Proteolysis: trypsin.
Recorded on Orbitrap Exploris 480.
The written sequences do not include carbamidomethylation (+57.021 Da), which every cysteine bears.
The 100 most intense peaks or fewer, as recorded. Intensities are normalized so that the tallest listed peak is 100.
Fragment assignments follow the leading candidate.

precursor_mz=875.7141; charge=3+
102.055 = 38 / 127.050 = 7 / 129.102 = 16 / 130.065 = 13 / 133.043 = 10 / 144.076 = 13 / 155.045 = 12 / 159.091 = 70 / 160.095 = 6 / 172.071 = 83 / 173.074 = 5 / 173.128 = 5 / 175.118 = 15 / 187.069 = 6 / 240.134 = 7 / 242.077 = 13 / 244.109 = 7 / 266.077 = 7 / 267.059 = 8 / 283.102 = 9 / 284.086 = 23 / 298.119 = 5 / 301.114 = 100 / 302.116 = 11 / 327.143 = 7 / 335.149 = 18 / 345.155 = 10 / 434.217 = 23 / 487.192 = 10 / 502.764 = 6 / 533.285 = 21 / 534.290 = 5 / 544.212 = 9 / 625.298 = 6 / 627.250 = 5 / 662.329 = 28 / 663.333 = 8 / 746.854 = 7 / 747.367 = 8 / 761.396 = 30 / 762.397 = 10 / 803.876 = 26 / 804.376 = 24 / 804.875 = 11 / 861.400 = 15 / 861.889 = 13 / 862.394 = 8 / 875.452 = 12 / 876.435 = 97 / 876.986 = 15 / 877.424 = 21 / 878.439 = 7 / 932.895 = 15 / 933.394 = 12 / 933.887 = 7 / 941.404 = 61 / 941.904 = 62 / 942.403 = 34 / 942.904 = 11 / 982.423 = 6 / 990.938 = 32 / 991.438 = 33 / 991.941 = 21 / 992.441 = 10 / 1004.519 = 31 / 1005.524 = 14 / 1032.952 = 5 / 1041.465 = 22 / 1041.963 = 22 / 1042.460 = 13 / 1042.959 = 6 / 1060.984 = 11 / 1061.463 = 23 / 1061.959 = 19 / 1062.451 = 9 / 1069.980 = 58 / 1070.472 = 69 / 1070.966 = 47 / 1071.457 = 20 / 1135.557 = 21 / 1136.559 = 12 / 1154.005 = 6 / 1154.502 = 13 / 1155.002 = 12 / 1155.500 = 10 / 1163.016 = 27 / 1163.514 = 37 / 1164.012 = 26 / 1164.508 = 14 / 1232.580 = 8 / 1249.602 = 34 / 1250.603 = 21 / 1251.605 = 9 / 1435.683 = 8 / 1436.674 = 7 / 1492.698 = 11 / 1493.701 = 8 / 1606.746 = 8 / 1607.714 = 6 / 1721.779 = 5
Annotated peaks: immonium E at 102.06, immonium C(cam) at 133.04, a2+ at 144.08, b2-NH3+ at 155.05, immonium W at 159.09, immonium W iso1 at 160.10, b2+ at 172.07, b2+ iso1 at 173.07, y1+ at 175.12, internal WG at 244.11, b3-H2O+ at 283.10, b3-NH3+ at 284.09, b3+ at 301.11, b3+ iso1 at 302.12, internal WGT-H2O at 327.14, y2+ at 335.15, internal WGT at 345.16, y3+ at 434.22, b4+ at 487.19, y8++ at 502.76, y4+ at 533.29, y4+ iso1 at 534.29, b5+ at 544.21, y10++ at 625.30, b6-H2O+ at 627.25, y5+ at 662.33, y5+ iso1 at 663.33, y12++ at 746.85, y6+ at 761.40, y6+ iso1 at 762.40, y13++ at 803.88, y13++ iso1 at 804.38, y13++ iso2 at 804.88, y15-NH3++ at 932.90, y15-NH3++ iso1 at 933.39, y15-NH3++ iso2 at 933.89, y15++ at 941.40, y15++ iso1 at 941.90, y15++ iso2 at 942.40, y15++ iso3 at 942.90, y16++ at 990.94, y16++ iso1 at 991.44, y16++ iso2 at 991.94, y16++ iso3 at 992.44, y8+ at 1004.52, y8+ iso1 at 1005.52, y17++ at 1041.47, y17++ iso1 at 1041.96, y17++ iso2 at 1042.46, y17++ iso3 at 1042.96, y18-NH3++ at 1061.46, y18-NH3++ iso1 at 1061.96, y18-NH3++ iso2 at 1062.45, y18++ at 1069.98, y9+ at 1135.56, y9+ iso1 at 1136.56, y19-H2O++ at 1154.01, y19-NH3++ at 1154.50, y19-NH3++ iso1 at 1155.00, y19-NH3++ iso2 at 1155.50, y19++ at 1163.02, y19++ iso1 at 1163.51, y19++ iso2 at 1164.01, y19++ iso3 at 1164.51, y10-NH3+ at 1232.58, y10+ at 1249.60, y10+ iso1 at 1250.60, y10+ iso2 at 1251.61, y11+ at 1435.68, y11+ iso1 at 1436.67, y12+ at 1492.70, y12+ iso1 at 1493.70, y13+ at 1606.75, y14+ at 1721.78
Peptide: NGEWGTVCDNGWNMKDVEVVCR, 99%
Formula: C109H165N33O37S3 | Calculated monoisotopic mass: 2624.1206 Da | Precursor error: -0.1 ppm | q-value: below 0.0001